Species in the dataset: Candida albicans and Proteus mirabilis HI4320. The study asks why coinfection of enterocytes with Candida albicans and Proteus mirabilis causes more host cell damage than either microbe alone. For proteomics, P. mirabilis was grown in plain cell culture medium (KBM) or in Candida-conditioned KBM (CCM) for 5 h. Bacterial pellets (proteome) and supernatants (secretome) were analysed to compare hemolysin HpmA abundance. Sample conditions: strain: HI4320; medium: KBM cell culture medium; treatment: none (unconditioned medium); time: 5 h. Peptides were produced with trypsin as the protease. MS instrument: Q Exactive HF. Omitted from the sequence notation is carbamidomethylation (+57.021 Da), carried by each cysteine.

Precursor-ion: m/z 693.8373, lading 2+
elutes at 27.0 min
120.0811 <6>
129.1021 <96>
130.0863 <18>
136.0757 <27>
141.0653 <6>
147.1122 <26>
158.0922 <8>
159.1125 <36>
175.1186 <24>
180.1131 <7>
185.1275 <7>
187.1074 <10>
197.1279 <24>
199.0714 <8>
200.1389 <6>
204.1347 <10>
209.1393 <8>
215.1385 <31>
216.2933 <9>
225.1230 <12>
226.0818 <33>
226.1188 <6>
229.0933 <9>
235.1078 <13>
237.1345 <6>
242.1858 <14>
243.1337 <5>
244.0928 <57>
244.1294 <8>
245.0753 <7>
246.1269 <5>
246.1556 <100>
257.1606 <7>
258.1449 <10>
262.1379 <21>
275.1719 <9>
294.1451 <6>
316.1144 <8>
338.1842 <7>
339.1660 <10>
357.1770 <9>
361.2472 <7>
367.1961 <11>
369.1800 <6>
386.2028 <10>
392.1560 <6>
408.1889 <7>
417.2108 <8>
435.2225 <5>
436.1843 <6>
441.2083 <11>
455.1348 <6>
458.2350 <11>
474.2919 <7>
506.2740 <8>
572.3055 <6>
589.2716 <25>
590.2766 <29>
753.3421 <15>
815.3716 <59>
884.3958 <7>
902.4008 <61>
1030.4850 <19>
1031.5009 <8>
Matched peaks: 158.0922 = y1-NH3, 175.1186 = y1, 226.0818 = b2-H2O, 242.1858 = int. LK, 244.0928 = b2, 246.1556 = y2, 339.1660 = b3-H2O, 357.1770 = b3, 408.1889 = y7^2, 441.2083 = y4-NH3, 458.2350 = y4, 572.3055 = b5, 589.2716 = y5, 815.3716 = y7, 884.3958 = y8-H2O, 902.4008 = y8
Peptide candidates: {"ENLKSPEMPDAR": "confident"}
Modifications: none | Molecular formula: C57H95N17O21S | Share of listed intensity explained: 41% | Bond coverage: 8 of 11 | Species: Proteus mirabilis | Precursor neutral mass: 1385.660 Da